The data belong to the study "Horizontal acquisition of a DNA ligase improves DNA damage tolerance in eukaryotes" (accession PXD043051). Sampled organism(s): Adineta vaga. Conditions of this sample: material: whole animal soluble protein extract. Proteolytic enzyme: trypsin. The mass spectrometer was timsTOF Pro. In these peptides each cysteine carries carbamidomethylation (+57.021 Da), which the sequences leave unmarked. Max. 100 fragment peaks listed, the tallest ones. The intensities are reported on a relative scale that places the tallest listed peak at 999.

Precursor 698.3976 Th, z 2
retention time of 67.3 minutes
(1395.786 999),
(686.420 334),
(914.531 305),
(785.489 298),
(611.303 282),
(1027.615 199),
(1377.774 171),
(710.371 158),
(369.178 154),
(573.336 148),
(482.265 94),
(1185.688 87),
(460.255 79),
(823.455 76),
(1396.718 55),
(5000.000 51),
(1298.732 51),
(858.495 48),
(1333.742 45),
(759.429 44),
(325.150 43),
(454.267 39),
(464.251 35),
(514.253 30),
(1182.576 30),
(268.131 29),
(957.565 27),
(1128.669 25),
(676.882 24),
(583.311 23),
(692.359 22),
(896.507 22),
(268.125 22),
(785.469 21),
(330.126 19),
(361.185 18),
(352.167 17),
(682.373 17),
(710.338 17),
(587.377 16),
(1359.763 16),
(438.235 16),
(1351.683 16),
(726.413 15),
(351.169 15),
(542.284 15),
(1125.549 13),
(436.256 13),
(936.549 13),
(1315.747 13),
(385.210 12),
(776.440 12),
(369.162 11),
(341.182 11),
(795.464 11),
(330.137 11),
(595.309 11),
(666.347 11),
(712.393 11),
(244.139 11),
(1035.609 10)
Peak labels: 1395.786: parent, 686.420: y6, 914.531: y8, 785.489: y7, 611.303: b6, 1027.615: y9, 710.371: b7, 369.178: b4, 573.336: y5, 482.265: b5, 1185.688: y11, 460.255: y4, 823.455: b8, 454.267: a5, 464.251: b5-H2O, 268.131: b3, 1128.669: y10, 583.311: a6, 692.359: b7-H2O, 361.185: y3, 682.373: a7, 351.169: b4-H2O, 936.549: b9, 341.182: a4, 795.464: a8, 1035.609: b10
What it could be: {"(ac)-PAGTLEVIIVEGR": 0.99}
Elemental formula: C62H106N16O20
Theoretical neutral mass: 1394.7769 Da
Intensity explained: 78%
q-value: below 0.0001
Precursor neutral mass: 1394.781 Da
Residues the ladder does not order: P1-A2, E11-R13